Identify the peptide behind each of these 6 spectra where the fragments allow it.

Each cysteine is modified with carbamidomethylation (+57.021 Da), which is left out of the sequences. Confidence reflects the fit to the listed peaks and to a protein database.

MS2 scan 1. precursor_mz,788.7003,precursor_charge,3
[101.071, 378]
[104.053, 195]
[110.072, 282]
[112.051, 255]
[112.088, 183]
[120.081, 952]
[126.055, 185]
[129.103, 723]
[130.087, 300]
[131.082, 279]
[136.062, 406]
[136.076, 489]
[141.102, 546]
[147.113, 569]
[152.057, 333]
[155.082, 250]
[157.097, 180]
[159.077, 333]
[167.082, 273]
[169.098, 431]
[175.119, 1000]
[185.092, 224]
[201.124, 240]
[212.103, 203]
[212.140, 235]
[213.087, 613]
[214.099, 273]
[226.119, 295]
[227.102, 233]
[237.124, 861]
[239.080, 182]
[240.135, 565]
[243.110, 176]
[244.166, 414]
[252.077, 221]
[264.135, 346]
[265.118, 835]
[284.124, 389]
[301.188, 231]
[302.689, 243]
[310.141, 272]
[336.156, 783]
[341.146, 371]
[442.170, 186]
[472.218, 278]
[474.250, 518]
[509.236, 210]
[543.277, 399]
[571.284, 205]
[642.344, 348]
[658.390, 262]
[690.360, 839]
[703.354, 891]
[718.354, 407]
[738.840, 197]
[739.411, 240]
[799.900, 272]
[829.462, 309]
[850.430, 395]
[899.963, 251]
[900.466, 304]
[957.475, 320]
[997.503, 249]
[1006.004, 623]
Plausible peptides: none found
Observed mass: 2363.079 Da

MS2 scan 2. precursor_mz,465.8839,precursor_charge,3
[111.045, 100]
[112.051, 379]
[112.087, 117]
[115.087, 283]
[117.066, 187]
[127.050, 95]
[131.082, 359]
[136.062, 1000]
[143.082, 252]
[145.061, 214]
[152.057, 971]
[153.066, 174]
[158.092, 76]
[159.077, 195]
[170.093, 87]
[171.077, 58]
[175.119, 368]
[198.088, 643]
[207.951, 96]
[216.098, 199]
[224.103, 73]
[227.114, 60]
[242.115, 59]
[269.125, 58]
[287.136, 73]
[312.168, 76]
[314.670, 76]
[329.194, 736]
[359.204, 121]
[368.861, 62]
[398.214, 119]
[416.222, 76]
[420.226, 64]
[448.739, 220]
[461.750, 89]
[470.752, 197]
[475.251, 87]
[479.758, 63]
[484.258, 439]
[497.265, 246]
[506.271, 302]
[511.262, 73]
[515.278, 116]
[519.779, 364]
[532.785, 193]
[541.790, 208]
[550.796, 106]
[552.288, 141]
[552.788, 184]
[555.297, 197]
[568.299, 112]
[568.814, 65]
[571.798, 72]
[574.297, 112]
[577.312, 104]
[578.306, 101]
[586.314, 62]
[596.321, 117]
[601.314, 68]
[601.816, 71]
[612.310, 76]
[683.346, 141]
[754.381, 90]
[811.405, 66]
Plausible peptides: {"GSAAATSRPTS(ph)PGR": "low", "GSAAATS(ph)RPTSPGR": "very low", "GSAAATSRPT(ph)SPGR": "very low"}
Observed mass: 1394.630 Da
Fragment annotation for the leading candidate:
- 112.087: Imm-R-NH3
- 117.066: a2
- 127.050: b2-H2O
- 145.061: b2
- 158.092: y1-NH3
- 175.119: y1
- 198.088: b3-H2O
- 216.098: b3
- 269.125: b4-H2O
- 287.136: b4
- 312.168: y3-NH3
- 329.194: y3
- 398.214: y4-H3PO4
- 416.222: internal-ATSR
- 420.226: y8-H3PO4²⁺
- 470.752: y9-H3PO4²⁺
- 506.271: y10-H3PO4²⁺
- 541.790: y11-H3PO4²⁺
- 577.312: y12-H3PO4²⁺
- 596.321: y6-H3PO4

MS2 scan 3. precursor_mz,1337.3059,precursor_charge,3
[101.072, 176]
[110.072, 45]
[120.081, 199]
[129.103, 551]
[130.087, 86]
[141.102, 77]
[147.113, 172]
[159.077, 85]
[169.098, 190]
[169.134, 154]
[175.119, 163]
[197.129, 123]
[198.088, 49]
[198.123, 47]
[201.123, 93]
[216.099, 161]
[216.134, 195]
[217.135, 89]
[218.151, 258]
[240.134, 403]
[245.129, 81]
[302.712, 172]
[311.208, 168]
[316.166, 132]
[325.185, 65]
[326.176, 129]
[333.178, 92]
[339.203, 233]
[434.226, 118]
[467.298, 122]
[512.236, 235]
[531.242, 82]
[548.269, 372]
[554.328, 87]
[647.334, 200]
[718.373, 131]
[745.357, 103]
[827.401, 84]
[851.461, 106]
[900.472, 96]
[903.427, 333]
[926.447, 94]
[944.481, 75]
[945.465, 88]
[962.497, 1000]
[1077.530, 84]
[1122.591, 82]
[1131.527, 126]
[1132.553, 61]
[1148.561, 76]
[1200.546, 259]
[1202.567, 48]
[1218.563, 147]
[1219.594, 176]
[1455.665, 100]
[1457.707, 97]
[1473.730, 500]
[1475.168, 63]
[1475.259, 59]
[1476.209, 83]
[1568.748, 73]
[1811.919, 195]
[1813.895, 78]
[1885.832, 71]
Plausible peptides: no peptide assigned
Observed mass: 4008.896 Da

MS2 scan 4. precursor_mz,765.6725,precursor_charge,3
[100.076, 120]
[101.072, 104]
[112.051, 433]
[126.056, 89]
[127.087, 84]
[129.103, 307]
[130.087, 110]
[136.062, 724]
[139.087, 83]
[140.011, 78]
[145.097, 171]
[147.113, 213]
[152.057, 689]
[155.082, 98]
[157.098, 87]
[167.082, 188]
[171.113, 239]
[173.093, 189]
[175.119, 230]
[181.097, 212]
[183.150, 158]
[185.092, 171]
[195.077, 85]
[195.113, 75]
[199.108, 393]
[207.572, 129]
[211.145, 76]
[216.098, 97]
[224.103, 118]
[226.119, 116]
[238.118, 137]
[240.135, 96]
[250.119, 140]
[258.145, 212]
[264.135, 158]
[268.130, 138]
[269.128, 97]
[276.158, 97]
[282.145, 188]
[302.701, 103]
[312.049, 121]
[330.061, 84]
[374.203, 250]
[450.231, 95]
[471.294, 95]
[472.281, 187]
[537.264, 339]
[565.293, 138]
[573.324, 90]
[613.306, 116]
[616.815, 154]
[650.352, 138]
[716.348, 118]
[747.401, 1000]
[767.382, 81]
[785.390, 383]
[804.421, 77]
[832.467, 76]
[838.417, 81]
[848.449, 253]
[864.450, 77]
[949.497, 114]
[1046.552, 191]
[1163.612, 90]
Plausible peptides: not identified
Observed mass: 2293.996 Da

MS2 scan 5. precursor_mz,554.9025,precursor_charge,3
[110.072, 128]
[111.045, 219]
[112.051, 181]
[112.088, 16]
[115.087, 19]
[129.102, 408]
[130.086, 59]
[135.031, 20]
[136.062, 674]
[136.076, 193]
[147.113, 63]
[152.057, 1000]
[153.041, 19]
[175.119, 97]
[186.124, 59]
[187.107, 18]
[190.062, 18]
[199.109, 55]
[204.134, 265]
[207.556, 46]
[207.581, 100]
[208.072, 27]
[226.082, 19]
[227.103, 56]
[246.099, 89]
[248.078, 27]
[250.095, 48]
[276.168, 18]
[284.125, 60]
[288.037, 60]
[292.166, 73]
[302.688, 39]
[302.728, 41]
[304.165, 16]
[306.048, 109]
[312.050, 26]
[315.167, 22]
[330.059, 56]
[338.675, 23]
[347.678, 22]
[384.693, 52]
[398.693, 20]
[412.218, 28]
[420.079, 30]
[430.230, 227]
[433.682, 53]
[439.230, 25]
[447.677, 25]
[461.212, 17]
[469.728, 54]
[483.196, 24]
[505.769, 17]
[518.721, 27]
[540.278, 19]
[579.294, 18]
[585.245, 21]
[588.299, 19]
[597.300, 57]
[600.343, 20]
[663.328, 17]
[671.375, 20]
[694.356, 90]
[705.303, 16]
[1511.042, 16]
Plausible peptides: {"KYTS(ph)QS(ph)HAAVPEGK": "low", "KYT(ph)SQS(ph)HAAVPEGK": "low", "KY(ph)TSQS(ph)HAAVPEGK": "very low"}
Observed mass: 1661.686 Da
Fragment annotation for the leading candidate:
- 110.072: Imm-H
- 129.102: y1-H2O
- 130.086: y1-NH3
- 136.076: Imm-Y
- 147.113: y1
- 186.124: y2-H2O
- 187.107: y2-NH3
- 204.134: y2
- 284.125: internal-PEG
- 292.166: b2
- 315.167: y3-H2O
- 412.218: y4-H2O
- 430.230: y4
- 439.230: y9-H3PO4²⁺
- 447.677: b7-H3PO4²⁺
- 483.196: b8-H3PO4²⁺
- 518.721: b9-H3PO4²⁺
- 671.375: y7

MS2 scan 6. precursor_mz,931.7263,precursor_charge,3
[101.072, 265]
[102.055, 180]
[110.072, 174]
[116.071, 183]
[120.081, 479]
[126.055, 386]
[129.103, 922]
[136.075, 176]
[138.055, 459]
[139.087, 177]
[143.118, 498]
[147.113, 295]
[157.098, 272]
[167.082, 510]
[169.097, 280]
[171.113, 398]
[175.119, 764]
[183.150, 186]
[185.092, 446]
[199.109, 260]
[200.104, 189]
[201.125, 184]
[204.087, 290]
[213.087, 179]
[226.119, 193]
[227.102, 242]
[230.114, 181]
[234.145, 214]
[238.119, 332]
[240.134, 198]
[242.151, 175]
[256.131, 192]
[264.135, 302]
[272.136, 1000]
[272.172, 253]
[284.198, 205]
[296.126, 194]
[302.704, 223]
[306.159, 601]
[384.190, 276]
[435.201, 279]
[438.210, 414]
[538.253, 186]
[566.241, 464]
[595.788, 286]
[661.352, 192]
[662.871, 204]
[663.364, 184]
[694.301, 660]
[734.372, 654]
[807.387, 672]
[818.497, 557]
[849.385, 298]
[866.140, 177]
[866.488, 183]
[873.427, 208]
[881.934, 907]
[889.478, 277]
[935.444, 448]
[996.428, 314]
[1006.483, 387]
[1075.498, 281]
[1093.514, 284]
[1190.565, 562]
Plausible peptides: none found
Observed mass: 2792.157 Da

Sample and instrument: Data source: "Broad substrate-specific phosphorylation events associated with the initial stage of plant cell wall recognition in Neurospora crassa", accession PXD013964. The sample was sourced from Neurospora crassa. Spectra were acquired on Q Exactive.